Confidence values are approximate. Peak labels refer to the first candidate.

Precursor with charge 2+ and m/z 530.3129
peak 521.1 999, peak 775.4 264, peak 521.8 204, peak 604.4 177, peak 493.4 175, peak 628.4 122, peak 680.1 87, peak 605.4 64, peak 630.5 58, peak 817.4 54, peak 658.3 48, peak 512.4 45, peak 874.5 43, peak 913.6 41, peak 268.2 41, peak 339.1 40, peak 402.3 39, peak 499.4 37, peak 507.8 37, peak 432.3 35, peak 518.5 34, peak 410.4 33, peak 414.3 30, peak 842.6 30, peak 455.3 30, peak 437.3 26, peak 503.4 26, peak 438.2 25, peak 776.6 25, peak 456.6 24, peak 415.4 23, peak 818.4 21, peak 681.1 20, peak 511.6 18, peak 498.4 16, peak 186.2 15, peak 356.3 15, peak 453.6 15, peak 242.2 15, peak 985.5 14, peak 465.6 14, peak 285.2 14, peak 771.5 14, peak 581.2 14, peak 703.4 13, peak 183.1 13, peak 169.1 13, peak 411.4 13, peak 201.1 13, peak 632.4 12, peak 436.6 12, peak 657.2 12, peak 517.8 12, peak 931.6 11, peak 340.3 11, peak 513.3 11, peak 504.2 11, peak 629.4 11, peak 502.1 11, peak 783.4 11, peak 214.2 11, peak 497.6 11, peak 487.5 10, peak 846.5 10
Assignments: y4 = 402.3 | y6 +PE = 628.4 | y7 +F = 775.4 | y8 +V = 874.5 | b3 +K(+57.02)VF = 432.3 | b5 +PE = 658.3 | b7 +LA = 842.6 | b8 +A = 913.6 | b2-17 = 268.2 | b3-18 = 414.3 | parent-18^2+ = 521.1 | y6 isotope = 629.4 | y7 isotope = 776.6
Possible peptides:
1. K(+57.02)VFPELAAK (0.45)
2. (+57.02)-KVFPELAAK (0.45)
Protein match: Aspartyl/glutamyl-tRNA(Asn/Gln) amidotransferase subunit B (gatB, A6QIC7)

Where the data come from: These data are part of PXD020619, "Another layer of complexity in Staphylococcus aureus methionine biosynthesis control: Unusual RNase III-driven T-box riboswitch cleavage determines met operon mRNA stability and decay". In terms of species, the sample is from Staphylococcus aureus subsp. aureus str. Newman. Protease: trypsin. MS2 fragmentation method: CID. Fragments were measured at unit resolution, so match them within 0.5 m/z.